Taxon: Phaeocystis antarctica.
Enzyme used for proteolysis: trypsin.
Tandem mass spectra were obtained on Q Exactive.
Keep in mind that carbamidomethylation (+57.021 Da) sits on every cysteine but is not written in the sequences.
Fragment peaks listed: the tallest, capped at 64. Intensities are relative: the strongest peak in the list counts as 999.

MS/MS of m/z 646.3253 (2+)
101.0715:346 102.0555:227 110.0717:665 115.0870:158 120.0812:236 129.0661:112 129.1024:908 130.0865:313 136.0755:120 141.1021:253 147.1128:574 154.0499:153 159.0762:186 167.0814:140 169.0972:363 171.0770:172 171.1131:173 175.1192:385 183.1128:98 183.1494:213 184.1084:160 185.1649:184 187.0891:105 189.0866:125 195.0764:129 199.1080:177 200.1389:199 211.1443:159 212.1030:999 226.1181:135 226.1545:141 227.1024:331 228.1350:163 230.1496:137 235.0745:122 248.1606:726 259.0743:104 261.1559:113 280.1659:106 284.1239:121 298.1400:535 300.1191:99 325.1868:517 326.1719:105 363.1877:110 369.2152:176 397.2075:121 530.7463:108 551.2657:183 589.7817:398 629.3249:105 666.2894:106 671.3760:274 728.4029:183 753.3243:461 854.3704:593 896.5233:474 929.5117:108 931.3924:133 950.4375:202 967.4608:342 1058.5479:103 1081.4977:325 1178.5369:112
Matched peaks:
y1-H2O 129.1024
y1-NH3 130.0865
y1 147.1128
a2 183.1494
b2 211.1443
y2-H2O 230.1496
y2 248.1606
b3 325.1868
y3 363.1877
y5 551.2657
y11^2+ 589.7817
y6 666.2894
y7 753.3243
y8 854.3704
y9-NH3 950.4375
y9 967.4608
y10 1081.4977
Proposed sequence: IPNLTSDSTDTK, probability 75%
Measured neutral mass: 1290.636 Da